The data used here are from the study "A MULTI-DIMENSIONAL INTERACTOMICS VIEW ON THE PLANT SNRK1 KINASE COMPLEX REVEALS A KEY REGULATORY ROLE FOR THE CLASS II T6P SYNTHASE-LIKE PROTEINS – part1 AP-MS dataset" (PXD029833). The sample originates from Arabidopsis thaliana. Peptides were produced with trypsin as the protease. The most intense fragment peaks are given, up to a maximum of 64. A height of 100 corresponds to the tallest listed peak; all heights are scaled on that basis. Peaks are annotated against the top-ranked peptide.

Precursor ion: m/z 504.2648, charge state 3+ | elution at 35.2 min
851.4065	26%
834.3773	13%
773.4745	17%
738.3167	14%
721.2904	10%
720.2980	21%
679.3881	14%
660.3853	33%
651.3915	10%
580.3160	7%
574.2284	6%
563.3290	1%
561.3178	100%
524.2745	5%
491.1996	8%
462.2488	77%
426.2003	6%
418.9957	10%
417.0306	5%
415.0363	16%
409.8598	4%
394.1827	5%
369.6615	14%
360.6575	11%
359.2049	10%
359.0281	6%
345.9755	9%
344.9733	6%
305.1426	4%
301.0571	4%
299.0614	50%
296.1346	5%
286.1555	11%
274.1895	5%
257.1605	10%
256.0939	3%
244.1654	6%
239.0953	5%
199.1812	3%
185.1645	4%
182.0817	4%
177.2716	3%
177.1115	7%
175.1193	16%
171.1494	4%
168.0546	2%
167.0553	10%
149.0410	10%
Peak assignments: y1+ = 175.1193, y2+ = 274.1895, y4+ = 462.2488, y5+ = 561.3178, y6+ = 660.3853, y7+ = 773.4745, b3+ = 394.1827, b5++ = 305.1426, b6+ = 738.3167, b6++ = 369.6615, b7+ = 851.4065, b7++ = 426.2003, y2-NH3+ = 257.1605, b4-NH3+ = 491.1996, b5-H2O++ = 296.1346, b6-H2O+ = 720.2980, b6-NH3+ = 721.2904, b6-H2O++ = 360.6575, b7-NH3+ = 834.3773
Rank 1: QQHNTELVVGMVR (0.99)
Mods: none
Precursor mass error: +0.2 ppm
Explained intensity: 63%
Cleavages seen: 8 of 12
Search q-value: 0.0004
Source protein: (thale cress) hypothetical protein (At3g17300, A0A384L5T1)
Protein's organism: Arabidopsis thaliana
Measured neutral mass: 1509.773 Da
Order not fixed by the main ion series: Q1-H3, N4-T5, G10-M11